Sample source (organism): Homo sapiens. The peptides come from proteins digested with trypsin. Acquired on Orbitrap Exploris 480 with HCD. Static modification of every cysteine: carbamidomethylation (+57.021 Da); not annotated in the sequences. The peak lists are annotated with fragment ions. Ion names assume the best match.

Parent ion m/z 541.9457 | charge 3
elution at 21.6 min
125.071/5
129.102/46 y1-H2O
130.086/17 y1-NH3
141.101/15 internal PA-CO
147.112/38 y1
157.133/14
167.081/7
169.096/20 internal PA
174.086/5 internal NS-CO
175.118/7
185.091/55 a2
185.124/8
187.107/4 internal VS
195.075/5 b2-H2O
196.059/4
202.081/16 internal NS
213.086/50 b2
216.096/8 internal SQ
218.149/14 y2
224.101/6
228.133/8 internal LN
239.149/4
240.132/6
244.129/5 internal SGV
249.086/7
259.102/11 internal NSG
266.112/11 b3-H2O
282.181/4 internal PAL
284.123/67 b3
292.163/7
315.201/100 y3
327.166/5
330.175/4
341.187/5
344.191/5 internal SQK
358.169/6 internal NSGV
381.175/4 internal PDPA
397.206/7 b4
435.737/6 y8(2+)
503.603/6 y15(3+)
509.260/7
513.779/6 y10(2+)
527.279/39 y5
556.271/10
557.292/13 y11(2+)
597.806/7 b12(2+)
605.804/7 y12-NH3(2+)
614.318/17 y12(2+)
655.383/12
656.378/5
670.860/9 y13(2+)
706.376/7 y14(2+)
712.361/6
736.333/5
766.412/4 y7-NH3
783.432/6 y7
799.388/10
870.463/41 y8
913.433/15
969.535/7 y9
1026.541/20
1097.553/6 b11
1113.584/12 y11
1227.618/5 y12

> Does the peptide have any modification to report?
No modification to report.

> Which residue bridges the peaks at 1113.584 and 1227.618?
That is a gap of 114.034, so it matches asparagine (N) (residue mass 114.043).

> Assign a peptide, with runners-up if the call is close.
DPALNSGVSQKPDPAK [confident]